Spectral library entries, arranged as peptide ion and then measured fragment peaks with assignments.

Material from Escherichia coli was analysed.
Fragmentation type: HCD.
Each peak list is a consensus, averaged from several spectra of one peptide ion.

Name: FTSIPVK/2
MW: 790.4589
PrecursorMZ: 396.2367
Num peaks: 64
56.050 4
60.045 4 immonium S
69.071 2
70.066 26 immonium P
72.081 23 immonium V
74.061 7 immonium T
84.045 4
84.081 17 immonium K-NH3
86.097 45 immonium L/I
88.040 2
101.071 7
102.055 3
104.053 8
110.072 5
115.087 2
116.071 2
120.081 100 immonium F
129.066 2
129.102 22 y1-H2O
130.065 2
130.086 6 y1-NH3
136.076 6
143.082 2
143.118 3
147.113 16 y1
159.077 6
159.092 8
161.092 5 int. TS-CO
169.134 6 int. PV-CO
170.060 2
173.128 4 int. SI-CO
175.119 10
176.107 19
185.165 2
186.091 2
187.072 2
189.087 3 int. TS
197.128 11 int. PV
201.123 2 int. SI
213.087 2
215.139 2
217.137 2
221.128 17 a2
230.114 9
231.113 3 b2-H2O
233.166 4
246.181 3 y2
249.123 5 b2
283.140 3
303.214 8
308.674 2
318.146 2 b3-H2O
343.234 39 y3
359.241 3
407.725 2
413.910 2
456.318 2 y4
472.327 4
529.313 2
530.313 4
543.350 8 y5
603.363 4
644.398 7 y6
677.382 2
Est. probability: 0.99

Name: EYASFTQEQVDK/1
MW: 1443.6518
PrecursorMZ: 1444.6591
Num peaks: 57
100.681 9
101.072 16 immonium Q
105.545 10
125.437 10
129.102 15 y1-H2O
160.519 15
209.932 10
230.114 65 int. TQ
232.142 60
240.101 12
262.141 43 y2
293.116 12 b2
343.162 14 int. QVD
346.144 21
359.158 17 int. TQE
361.210 19 y3
364.152 12 b3
369.143 24
376.175 10
386.166 27 int. QEQ
415.166 15
427.852 11
433.171 37
451.186 22 b4
471.257 12 y4-H2O
472.244 25
487.217 23 int. TQEQ
489.267 100 y4
506.230 11 int. FTQE
515.442 12
552.247 20
562.231 21
580.244 47
593.259 17
600.303 13
618.310 78 y5
663.283 10
681.296 46 b6-H2O
699.300 20 b6
728.372 15 y6-H2O
729.344 17 y6-NH3
746.367 79 y6
791.337 10
792.329 14
809.342 15 b7-H2O
827.361 14 b7
847.414 99 y7
938.387 23 b8-H2O
956.410 38 b8
994.489 42 y8
1054.916 14
1081.531 21 y9
1084.456 15 b9
1098.414 11
1152.558 53 y10
1409.630 12
1426.656 97 precursor-H2O
Est. probability: 0.99